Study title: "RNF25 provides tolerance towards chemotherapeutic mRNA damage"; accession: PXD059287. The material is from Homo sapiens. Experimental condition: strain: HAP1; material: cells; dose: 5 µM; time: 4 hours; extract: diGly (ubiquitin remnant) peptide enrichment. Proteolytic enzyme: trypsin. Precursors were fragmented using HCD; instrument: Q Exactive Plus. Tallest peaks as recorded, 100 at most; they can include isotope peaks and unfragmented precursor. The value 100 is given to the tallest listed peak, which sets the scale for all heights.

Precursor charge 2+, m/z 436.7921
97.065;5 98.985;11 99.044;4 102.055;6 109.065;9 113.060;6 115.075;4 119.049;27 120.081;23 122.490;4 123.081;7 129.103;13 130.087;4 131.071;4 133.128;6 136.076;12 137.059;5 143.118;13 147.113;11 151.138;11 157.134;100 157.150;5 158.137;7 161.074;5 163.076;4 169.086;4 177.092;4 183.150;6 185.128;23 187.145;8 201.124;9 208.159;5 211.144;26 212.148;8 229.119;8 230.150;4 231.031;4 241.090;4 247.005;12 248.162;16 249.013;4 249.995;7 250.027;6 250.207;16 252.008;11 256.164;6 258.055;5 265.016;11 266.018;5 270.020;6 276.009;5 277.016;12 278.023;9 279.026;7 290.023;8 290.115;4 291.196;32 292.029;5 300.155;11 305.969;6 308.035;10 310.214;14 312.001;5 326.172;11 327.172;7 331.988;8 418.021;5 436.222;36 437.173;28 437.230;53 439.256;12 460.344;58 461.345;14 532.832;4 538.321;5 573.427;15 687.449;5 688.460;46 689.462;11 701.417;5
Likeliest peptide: ALDIPLVK(+4.03) (very high)
Modifications: a SILAC label on K8
Formula: C41H69[2H]4N9O11
Theoretical neutral mass: 871.5681 Da
Mass error: +1.8 ppm
Backbone bonds with an ion: 5 of 7
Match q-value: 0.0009
Organism: Homo sapiens
Residues the ladder does not order: A1-L2, P5-L6
Ions assigned:
  133.13 y1-H2O
  151.14 y1
  157.13 a2
  158.14 a2 isotope
  185.13 b2
  250.21 y2
  300.16 b3
  310.21 internal PLV
  326.17 internal DIP
  439.26 internal LDIP
  460.34 y4
  461.35 y4 isotope
  573.43 y5
  688.46 y6
  689.46 y6 isotope